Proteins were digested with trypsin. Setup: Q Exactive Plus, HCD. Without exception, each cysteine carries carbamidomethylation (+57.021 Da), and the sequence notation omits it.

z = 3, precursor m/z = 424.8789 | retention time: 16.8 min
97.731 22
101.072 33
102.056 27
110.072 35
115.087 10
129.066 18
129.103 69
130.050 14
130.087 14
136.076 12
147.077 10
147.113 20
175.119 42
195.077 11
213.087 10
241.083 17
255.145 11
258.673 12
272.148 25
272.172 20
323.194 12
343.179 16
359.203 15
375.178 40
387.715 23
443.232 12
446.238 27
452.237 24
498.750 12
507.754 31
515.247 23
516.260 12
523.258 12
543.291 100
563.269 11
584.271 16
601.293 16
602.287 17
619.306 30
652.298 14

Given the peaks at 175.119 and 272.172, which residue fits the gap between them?
Gap: 97.053 | Match: proline (P) | Residue mass: 97.053

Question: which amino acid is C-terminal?
R, arginine.

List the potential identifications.
KPSSDSQPSSPR
Estimated confidence: almost certain
Next best: none close

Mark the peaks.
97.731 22 n/a
101.072 33 Q immonium
102.056 27 n/a
110.072 35 n/a
115.087 10 n/a
129.066 18 n/a
129.103 69 n/a
130.050 14 n/a
130.087 14 n/a
136.076 12 n/a
147.077 10 n/a
147.113 20 n/a
175.119 42 y1
195.077 11 n/a
213.087 10 n/a
241.083 17 n/a
255.145 11 y2-NH3
258.673 12 n/a
272.148 25 y5²⁺
272.172 20 y2
323.194 12 n/a
343.179 16 n/a
359.203 15 y3
375.178 40 n/a
387.715 23 n/a
443.232 12 n/a
446.238 27 y4
452.237 24 n/a
498.750 12 n/a
507.754 31 n/a
515.247 23 b5
516.260 12 n/a
523.258 12 n/a
543.291 100 y5
563.269 11 n/a
584.271 16 b6-H2O
601.293 16 n/a
602.287 17 b6
619.306 30 n/a
652.298 14 n/a

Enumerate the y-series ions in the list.
y1, y2, y3, y4 and y5.

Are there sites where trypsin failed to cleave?
It has none.

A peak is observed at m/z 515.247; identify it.
Peak at m/z 515.247, assigned b5: the first 5 residues (KPSSD), charge 1+.